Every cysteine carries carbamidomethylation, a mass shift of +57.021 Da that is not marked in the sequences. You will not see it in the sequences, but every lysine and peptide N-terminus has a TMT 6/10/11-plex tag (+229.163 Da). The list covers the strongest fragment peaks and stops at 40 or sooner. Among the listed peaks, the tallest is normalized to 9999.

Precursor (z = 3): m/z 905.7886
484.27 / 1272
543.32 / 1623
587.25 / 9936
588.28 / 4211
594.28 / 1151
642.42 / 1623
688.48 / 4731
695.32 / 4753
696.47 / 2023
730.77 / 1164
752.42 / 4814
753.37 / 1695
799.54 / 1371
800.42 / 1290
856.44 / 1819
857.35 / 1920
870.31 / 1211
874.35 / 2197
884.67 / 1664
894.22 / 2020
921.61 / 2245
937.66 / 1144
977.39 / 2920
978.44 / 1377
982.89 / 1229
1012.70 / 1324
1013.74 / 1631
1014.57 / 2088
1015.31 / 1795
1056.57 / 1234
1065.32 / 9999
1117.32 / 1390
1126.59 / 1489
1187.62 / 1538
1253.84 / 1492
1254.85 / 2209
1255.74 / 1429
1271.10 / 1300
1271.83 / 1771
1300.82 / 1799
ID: QGDGENFPILCETCLGPNPLVR
Confidence in the match: 90%
Chemical formula: C114[13C]4H188N31[15N]O37S2
Calculated monoisotopic mass: 2714.3359 Da
Matched intensity: 54%
Protein's organism: Paratrimastix pyriformis
Neutral mass: 2714.344 Da
Residues whose order the peaks leave open: Q1-G4, E5-F7, P8-I9, L10-C11, T13-L15, P17-N18, P19-V21
Assignments:
mz,ion
484.27,y4
695.32,y6
752.42,y7
1126.59,y10
870.31,y15++
1065.32,y18++
587.25,b4
977.39,b7
1187.62,b9
730.77,b11++
982.89,b15++
1271.10,b21++
588.28,b4 isotope
696.47,y6 isotope
753.37,y7 isotope
978.44,b7 isotope

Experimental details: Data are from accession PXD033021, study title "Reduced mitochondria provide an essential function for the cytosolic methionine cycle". The biological material was derived from Paratrimastix pyriformis. The sample: material: cells; tmt channels: differential centrifugation subcellular fractions (LOPIT). The peptides result from digestion with trypsin. MS2 spectra: CID, acquired on Orbitrap Fusion. Fragments were measured at unit resolution, so match them within 0.5 m/z.